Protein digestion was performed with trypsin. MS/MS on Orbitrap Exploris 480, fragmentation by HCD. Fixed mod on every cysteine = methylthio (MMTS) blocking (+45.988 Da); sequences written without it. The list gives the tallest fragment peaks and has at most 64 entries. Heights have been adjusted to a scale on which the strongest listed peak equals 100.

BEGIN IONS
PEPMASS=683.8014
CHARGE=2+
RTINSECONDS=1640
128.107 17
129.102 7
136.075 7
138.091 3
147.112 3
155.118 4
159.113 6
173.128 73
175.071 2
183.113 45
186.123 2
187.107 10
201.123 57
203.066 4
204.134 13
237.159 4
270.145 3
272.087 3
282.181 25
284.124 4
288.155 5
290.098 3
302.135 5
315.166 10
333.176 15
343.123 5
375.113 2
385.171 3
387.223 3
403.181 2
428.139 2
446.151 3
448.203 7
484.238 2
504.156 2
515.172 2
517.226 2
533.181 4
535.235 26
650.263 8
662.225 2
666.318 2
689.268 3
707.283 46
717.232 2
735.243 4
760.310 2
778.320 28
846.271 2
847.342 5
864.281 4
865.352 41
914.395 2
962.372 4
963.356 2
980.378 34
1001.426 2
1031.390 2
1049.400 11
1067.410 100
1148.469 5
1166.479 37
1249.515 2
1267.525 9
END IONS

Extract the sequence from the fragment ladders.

Precursor m/z 683.8014 at 2+ works out to 1365.588 Da neutral mass.

With water plus a proton (19.018) as the starting point, the y ladder from the C-terminus reads:
y1 147.112: +128.094 = K
y2 204.134: +57.022 = G
y3 333.176: +129.042 = E
y4 448.203: +115.027 = D
y5 535.235: +87.032 = S
y6 650.263: +115.028 = D
y7 707.283: +57.020 = G
y8 778.320: +71.037 = A
y9 865.352: +87.032 = S
y10 980.378: +115.026 = D
y11 1067.410: +87.032 = S
y12 1166.479: +99.069 = V
y13 1267.525: +101.046 = T
Gap between the last y ion and the whole peptide (MH+): 99.07 = V

b fragments, read from the N-terminus, starting with one proton (1.007):
b2 201.123: +200.116 = possibly L/I + S, or T + V (order not shown)
b4 387.223: +186.100 = possibly S + V (order not shown)

The spectrum is assigned to VTVSDSAGDSDEGK, calculated mass 1365.590 Da.

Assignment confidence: almost certain
Peak labels: 129.102 is y1-H2O | 147.112 is y1 | 173.128 is a2 | 175.071 is internal SD-CO | 183.113 is b2-H2O | 186.123 is y2-H2O | 187.107 is y2-NH3 | 201.123 is b2 | 203.066 is internal SD | 204.134 is y2 | 270.145 is internal TVS-H2O | 272.087 is internal SDS-H2O | 282.181 is b3-H2O | 284.124 is internal VSD-H2O | 288.155 is internal TVS | 290.098 is internal SDS | 302.135 is internal VSD | 315.166 is y3-H2O | 333.176 is y3 | 375.113 is internal GDSD | 387.223 is b4 | 403.181 is internal TVSD | 448.203 is y4 | 484.238 is b5-H2O | 517.226 is y5-H2O | 535.235 is y5 | 650.263 is y6 | 689.268 is y7-H2O | 707.283 is y7 | 760.310 is y8-H2O | 778.320 is y8 | 847.342 is y9-H2O | 865.352 is y9 | 962.372 is y10-H2O | 963.356 is y10-NH3 | 980.378 is y10 | 1049.400 is y11-H2O | 1067.410 is y11 | 1148.469 is y12-H2O | 1166.479 is y12 | 1249.515 is y13-H2O | 1267.525 is y13